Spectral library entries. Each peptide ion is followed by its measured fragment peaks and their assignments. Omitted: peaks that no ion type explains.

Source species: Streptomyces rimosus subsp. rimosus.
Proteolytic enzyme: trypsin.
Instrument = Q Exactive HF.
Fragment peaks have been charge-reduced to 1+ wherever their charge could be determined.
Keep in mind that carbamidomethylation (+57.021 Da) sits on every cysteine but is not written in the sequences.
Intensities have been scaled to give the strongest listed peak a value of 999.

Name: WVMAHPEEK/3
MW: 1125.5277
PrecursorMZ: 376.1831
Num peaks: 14
84.05 177 imm(E-H2O)
84.08 520 imm(K-NH3)
102.06 118 imm(E)
104.05 139 imm(M)
110.07 999 imm(H)
129.10 651 y1-H2O+
130.09 291 y1-NH3+
147.11 668 y1+
159.09 446 imm(W)
251.63 84 y4++
276.16 153 y2+
320.16 98 y5++
356.15 95 PEE internal
502.25 492 y4+
Conf.: near certain

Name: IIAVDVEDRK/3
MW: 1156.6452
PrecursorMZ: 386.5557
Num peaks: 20
84.05 43 imm(E-H2O)
84.08 33 imm(K-NH3)
86.10 999 imm(L/I)
102.06 61 imm(E)
129.10 35 y1-H2O+
143.12 252 AV-CO internal
147.11 29 y1+
157.13 147 IA-CO internal
171.11 94 AV internal
185.13 114 IA internal
199.18 215 a2+
227.18 44 b2+
286.14 64 AVD internal
303.21 43 y2+
418.24 33 y3+
547.29 73 y4+
646.35 73 y5+
761.38 249 y6+
860.45 49 y7+
931.49 48 y8+
Conf.: near certain

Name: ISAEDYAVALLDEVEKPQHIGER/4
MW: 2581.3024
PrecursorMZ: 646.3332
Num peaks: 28
183.11 69 b2-H2O+
201.09 90 AE internal
201.12 112 b2+
229.12 88 LD internal
245.08 113 ED internal
316.11 76 AED internal
344.15 75 DEV internal
350.14 78 DYA internal
358.16 73 LDE internal
361.18 105 y3+
474.27 79 y4+
611.33 79 y5+
750.33 108 b7+
836.44 999 y7+
849.40 70 b8+
920.44 84 b9+
964.53 317 y8+
1093.58 274 y9+
1192.64 204 y10+
1303.68 91 y11-H2O+
1321.69 240 y11+
1436.72 551 y12+
1549.80 432 y13+
1662.88 236 y14+
1733.92 456 y15+
1832.99 205 y16+
1904.03 175 y17+
2182.13 71 y19+
Conf.: near certain